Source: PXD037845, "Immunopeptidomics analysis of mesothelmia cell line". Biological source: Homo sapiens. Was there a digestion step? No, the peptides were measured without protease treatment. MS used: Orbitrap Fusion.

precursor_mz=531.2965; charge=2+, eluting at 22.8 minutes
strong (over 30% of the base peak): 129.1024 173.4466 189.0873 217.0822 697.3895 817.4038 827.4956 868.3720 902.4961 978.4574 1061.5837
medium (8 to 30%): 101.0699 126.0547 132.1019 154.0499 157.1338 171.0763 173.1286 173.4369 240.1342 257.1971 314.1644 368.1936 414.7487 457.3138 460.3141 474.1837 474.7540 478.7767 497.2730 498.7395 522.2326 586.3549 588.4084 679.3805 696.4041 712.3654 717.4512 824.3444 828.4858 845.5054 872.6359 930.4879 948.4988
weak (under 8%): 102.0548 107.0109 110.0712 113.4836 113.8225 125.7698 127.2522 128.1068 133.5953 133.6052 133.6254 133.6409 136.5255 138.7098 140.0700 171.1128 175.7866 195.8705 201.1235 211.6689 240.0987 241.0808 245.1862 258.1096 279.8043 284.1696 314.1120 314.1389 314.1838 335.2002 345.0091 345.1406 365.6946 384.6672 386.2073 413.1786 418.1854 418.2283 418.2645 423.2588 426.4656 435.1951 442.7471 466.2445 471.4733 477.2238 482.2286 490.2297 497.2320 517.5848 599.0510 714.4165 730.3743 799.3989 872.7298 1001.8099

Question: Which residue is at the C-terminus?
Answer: Residue: leucine or isoleucine (L/I).

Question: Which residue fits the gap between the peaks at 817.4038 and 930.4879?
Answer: Between the peaks lies a gap of 113.0841, matching leucine or isoleucine (L/I), for which the residue mass is 113.0841.

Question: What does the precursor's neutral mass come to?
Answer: Result 1060.578 Da; calc: (m/z − 1.00728) × 2.

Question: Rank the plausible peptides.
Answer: SEQEKKSLI
Probability: 99%

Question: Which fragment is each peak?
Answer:
* 101.0699 = Imm-Q
* 102.0548 = Imm-E
* 132.1019 = y1
* 189.0873 = a2
* 217.0822 = b2
* 245.1862 = y2
* 345.1406 = b3
* 365.6946 = b6^2+
* 414.7487 = y7-NH3^2+
* 423.2588 = y7^2+
* 457.3138 = internal-KKSL
* 460.3141 = y4
* 474.1837 = b4
* 478.7767 = y8-H2O^2+
* 588.4084 = y5
* 712.3654 = b6-H2O
* 717.4512 = y6
* 730.3743 = b6
* 799.3989 = b7-H2O
* 817.4038 = b7
* 827.4956 = y7-H2O
* 828.4858 = y7-NH3
* 845.5054 = y7
* 902.4961 = a8
* 930.4879 = b8
* 1061.5837 = prec

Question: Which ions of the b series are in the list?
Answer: b2, b3, b4, b6, b7 and b8.

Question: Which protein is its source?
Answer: Kinesin-like protein KIF15 (KIF15, Q9NS87), residues 428 to 436.

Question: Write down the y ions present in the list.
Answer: y1, y2, y4, y5, y6 and y7.